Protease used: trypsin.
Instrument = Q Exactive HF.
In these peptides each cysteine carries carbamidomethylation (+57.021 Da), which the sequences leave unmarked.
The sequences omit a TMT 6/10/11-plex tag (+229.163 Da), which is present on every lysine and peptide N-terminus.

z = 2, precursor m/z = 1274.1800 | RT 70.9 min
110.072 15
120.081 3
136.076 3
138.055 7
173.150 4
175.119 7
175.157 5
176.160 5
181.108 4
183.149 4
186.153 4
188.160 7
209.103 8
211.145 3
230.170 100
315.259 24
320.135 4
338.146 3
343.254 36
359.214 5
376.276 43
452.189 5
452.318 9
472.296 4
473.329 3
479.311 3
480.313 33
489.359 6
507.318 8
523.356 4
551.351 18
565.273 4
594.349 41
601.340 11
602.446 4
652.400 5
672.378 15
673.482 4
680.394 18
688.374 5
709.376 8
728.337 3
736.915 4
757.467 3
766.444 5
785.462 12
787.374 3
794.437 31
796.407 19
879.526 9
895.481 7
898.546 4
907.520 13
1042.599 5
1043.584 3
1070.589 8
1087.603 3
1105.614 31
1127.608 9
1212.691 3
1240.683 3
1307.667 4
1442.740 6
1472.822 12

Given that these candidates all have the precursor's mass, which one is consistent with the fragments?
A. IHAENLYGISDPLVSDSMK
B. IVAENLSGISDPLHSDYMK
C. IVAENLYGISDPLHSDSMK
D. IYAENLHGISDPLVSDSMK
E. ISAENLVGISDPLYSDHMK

A fits best. Match counts for b and y ions: 18 for A, 4 for B, 6 for C, 13 for D and 4 for E.

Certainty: 0.99
What each peak is:
110.072 → immonium H
136.076 → immonium Y
181.108 → internal HA-CO
183.149 → internal PL-CO
209.103 → internal HA
211.145 → internal PL
230.170 → cleaved tag
315.259 → a1
320.135 → internal HAE-H2O
338.146 → internal HAE
343.254 → b1
376.276 → y1
452.189 → internal HAEN
452.318 → a2
480.313 → b2
507.318 → y2
523.356 → a3
551.351 → b3
594.349 → y3
652.400 → a4
680.394 → b4
709.376 → y4
766.444 → a5
794.437 → b5
796.407 → y5
879.526 → a6
895.481 → y6
907.520 → b6
1070.589 → b7
1087.603 → y8-H2O
1105.614 → y8
1127.608 → b8
1212.691 → a9
1240.683 → b9
1307.667 → y10
1442.740 → b11